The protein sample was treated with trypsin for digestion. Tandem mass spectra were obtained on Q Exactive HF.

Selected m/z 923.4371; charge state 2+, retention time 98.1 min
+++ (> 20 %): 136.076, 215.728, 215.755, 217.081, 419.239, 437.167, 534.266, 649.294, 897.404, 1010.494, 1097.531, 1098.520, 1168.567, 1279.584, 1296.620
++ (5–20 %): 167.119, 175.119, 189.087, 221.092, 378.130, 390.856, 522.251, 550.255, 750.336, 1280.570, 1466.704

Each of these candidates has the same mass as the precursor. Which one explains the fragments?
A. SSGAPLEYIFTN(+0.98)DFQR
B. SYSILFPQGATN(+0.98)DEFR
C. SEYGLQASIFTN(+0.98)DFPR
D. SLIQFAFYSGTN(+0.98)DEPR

The answer is SEYGLQASIFTN(+0.98)DFPR, option C.

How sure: 99%
Matched peaks: 136.076 [imm(Y)]; 175.119 [y1]; 189.087 [a2]; 217.081 [b2]; 221.092 [internal YG]; 378.130 [internal N(+0.98)DF]; 419.239 [y3]; 437.167 [b4]; 522.251 [a5]; 534.266 [y4]; 550.255 [b5]; 649.294 [y5]; 750.336 [y6]; 897.404 [y7]; 1010.494 [y8]; 1097.531 [y9]; 1168.567 [y10]; 1279.584 [y11-17]; 1296.620 [y11]; 1466.704 [y13]